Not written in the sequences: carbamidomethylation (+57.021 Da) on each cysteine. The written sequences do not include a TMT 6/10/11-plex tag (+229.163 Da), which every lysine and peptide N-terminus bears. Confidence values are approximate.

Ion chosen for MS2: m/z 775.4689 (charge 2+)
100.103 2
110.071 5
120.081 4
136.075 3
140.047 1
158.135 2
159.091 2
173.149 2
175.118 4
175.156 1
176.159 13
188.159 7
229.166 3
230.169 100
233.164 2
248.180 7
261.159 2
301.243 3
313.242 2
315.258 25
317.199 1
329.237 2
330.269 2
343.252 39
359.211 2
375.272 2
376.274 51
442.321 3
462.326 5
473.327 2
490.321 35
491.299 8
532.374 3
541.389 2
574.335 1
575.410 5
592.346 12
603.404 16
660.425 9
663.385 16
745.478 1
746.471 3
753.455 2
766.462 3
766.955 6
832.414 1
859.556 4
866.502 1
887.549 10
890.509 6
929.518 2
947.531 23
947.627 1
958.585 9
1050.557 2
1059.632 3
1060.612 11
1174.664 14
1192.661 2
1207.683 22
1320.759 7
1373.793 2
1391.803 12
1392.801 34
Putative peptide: IFIGNLATDK (high, 99%)
PTMs: only the fixed ones | Formula: C66[13C]8H122N14[15N]2O19 | Calculated mass: 1548.9281 Da | Bonds covered: 8 of 9 | From protein: RRM domain-containing protein (NEMVEDRAFT_v1g118934, A7SHW7) | Organism: Nematostella vectensis | Measured neutral mass: 1548.923 Da
Labelled peaks:
* 120.08 = imm. F
* 230.17 = tag ion
* 233.16 = int FI-CO
* 261.16 = int FI
* 315.26 = a1
* 343.25 = b1
* 376.27 = y1
* 462.33 = a2
* 490.32 = b2
* 491.30 = y2
* 574.34 = y3-H2O
* 575.41 = a3
* 592.35 = y3
* 603.40 = b3
* 660.43 = b4
* 663.39 = y4
* 766.46 = prec-H2O++
* 766.96 = prec-NH3++
* 859.56 = a6
* 887.55 = b6
* 890.51 = y6
* 929.52 = y7-H2O
* 947.53 = y7
* 958.59 = b7
* 1059.63 = b8
* 1060.61 = y8
* 1174.66 = b9
* 1207.68 = y9

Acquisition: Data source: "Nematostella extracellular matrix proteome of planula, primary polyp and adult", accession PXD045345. The biological material was derived from Nematostella vectensis. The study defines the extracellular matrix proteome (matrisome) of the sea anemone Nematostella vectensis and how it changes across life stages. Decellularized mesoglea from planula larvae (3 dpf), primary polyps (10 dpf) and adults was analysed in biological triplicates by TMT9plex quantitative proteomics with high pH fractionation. Sample conditions: material: decellularized mesoglea (extracellular matrix). Enzyme: trypsin. Measured on Q Exactive.